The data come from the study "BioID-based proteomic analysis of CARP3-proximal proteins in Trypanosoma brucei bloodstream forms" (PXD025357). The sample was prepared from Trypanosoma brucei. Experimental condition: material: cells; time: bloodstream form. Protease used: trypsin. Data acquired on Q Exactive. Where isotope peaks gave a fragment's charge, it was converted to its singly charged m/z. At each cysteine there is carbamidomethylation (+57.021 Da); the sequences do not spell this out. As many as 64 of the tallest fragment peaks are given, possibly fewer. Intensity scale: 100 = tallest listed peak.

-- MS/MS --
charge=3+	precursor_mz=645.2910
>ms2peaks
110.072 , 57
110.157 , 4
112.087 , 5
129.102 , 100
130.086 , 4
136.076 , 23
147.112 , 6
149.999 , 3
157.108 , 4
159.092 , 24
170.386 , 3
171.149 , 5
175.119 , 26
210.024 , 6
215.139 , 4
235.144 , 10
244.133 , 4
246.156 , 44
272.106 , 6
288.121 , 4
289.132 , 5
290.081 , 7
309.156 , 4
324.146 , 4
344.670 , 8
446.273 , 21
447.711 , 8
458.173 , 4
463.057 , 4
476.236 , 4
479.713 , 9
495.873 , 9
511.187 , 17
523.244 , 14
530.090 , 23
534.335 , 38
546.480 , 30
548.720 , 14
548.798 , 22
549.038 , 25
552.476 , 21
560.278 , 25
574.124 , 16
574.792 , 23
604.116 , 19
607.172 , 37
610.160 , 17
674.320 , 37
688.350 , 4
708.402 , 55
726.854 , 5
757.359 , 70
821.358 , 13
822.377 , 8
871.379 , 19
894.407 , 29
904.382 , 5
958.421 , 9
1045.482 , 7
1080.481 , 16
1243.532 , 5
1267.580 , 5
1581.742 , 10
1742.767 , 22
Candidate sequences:
1. KCESVSVWHM(ox)NANEAR | probable, 90%
PTMs: oxidation on M10
Elemental formula: C79H124N26O27S2
Error: -3.0 ppm
Backbone bonds with an ion: 7 of 15
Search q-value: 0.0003
From protein: Glycerol-3-phosphate dehydrogenase [NAD(+)], glycosomal (GPD, P90593)
Position in protein: 30-45
Order not shown by the fragments: K1-C2, E3-W8, A12-E14
Ions assigned:
175.119 → y1 +R
246.156 → y2 +A
560.278 → y5 +ANE
674.320 → y6 +N
821.358 → y7 +M(ox)
958.421 → y8 +H
479.713 → y8++
289.132 → b2 +KC
157.108 → y1-H2O
757.359 → y7-CH4SO
447.711 → y8-CH4SO++
1581.742 → y14-CH4SO
272.106 → b2-NH3
1243.532 → b10-NH3
871.379 → b15-H2O++
110.072 → imm. H
112.087 → imm. R-NH3
159.092 → imm. W